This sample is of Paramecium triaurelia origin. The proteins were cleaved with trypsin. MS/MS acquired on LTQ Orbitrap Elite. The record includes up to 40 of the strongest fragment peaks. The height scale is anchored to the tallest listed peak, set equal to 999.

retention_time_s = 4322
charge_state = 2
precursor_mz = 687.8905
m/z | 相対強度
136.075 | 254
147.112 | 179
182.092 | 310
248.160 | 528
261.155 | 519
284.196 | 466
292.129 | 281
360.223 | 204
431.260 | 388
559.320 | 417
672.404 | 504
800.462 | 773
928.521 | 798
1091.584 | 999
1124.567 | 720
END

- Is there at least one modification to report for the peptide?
  No, there is none to report.

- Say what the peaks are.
  1091.584	y9
928.521	y8
800.462	y7
261.155	y2
672.404	y6
284.196	b3
559.320	y5
431.260	y4
292.129	int YQ
136.075	imm(Y)
360.223	y3
147.112	y1

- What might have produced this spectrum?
    LGIYQQIQAVNK (high, 99%)

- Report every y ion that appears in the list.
  y1, y2, y3, y4, y5, y6, y7, y8 and y9.

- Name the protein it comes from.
  Cytidyltransferase-like domain-containing protein (POCTA_138.1.T0890078, A0A8S1WFU6, Paramecium octaurelia), residues 368 to 379.

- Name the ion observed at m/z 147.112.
  The identity of the m/z 147.112 peak is y1: the last residue (K), charge 1+.